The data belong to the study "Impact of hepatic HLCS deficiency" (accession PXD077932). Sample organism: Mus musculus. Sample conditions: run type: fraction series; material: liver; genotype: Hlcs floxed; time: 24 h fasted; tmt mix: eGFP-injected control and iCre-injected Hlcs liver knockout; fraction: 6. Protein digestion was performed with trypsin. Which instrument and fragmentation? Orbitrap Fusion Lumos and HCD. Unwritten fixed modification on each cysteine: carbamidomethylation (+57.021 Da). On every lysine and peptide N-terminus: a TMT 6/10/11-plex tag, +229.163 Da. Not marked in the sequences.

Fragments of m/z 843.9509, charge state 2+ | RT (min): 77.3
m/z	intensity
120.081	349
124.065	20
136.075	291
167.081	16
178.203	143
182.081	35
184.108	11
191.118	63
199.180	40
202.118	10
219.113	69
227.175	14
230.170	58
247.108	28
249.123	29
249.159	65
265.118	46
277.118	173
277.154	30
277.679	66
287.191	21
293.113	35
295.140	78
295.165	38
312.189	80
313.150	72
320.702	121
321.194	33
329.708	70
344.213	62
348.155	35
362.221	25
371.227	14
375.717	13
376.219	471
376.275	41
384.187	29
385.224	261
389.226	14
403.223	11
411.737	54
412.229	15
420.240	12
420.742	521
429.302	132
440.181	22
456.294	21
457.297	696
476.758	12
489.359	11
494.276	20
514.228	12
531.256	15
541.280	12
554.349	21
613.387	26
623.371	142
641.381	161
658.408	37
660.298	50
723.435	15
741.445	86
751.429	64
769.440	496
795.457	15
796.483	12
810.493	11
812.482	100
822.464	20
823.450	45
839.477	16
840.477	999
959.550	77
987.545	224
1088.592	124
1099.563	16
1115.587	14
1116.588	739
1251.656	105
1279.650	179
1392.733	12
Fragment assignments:
- y1 +Y, 182.081
- y2 +L, 295.165
- b1 +G, 287.191
- b2 +G, 344.213
- b3 +L, 457.297
- b4 +P, 554.349
- b5 +S, 641.381
- b6 +Q, 769.440
- b7 +A, 840.477
- b8 +F, 987.545
- b9 +E, 1116.588
- b10 +Y, 1279.650
- b11 +I, 1392.733
- y2-H2O, 277.154
- b5-H2O, 623.371
- b6-H2O, 751.429
- b7-H2O, 822.464
- b7-NH3, 823.450
- b9-NH3, 1099.563
- a3, 429.302
- a5, 613.387
- a6, 741.445
- a7, 812.482
- a8, 959.550
- a9, 1088.592
- a10, 1251.656
- int(AF-CO), 191.118
- int(IL-CO), 199.180
- int(AF), 219.113
- int(IL), 227.175
- int(FE-CO), 249.123
- int(EY-CO), 265.118
- int(FE), 277.118
- int(EY), 293.113
- int(PSQ-H2O), 295.140
- int(PSQ), 313.150
- int(AFE), 348.155
- int(PSQA), 384.187
- int(FEY), 440.181
- int(PSQAF), 531.256
- int(PSQAFE), 660.298
- F immonium, 120.081
- Y immonium, 136.075
- intact tag, 230.170
Top hit: GGLPSQAFEYILY, 99%
Modified residues: only the fixed ones; Formula: C78[13C]4H120N15[15N]O22; Calculated monoisotopic mass: 1685.8868 Da; Error: +0.3 ppm; Cleavages seen: 12 of 12; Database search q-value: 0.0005; From protein: Pro-cathepsin H (Ctsh, P49935); Position in protein: 181-193; Taxon: Mus musculus; Peptide ends: one end was not made by the enzyme; Order not fixed by the main ion series: none